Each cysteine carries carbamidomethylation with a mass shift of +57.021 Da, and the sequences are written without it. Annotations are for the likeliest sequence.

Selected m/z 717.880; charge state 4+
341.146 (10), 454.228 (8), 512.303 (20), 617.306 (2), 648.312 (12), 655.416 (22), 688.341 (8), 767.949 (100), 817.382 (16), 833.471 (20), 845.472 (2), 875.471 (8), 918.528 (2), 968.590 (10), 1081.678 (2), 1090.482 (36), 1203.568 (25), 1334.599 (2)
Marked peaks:
767.949: y15^2
1090.482: b10
1203.568: b11
655.416: y7
833.471: y16^2
512.303: y15^3
817.382: b7
968.590: y10
341.146: internal PQD
454.228: internal PQDL
688.341: b6
1081.678: y11
918.528: y18^2
617.306: b5
1334.599: b12
Ranking:
1. ERLSMAESEGLMPQDLINAKPVAAAVK, high, 90%
Chemical formula: C123H210N34O40S2
Monoisotopic mass: 2867.4885 Da
Explained intensity: 93%
Protein: DNA-directed RNA polymerase subunit beta (rpoB, Q88QP2)
Precursor neutral mass: 2867.491 Da
Residues whose order the peaks leave open: E1-M5, S8-E9, P13-L16, N18-K20, P21-K27

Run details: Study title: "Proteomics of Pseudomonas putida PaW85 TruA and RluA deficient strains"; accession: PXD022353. Sample source (organism): Pseudomonas putida KT2440. Conditions of this sample: strain: PaW85 (KT2440 isogenic); material: whole cells; genotype: truA deletion; medium: M9 glucose + casamino acids; time: mid-log phase. Enzyme: trypsin. Analysis was carried out on LTQ Orbitrap XL.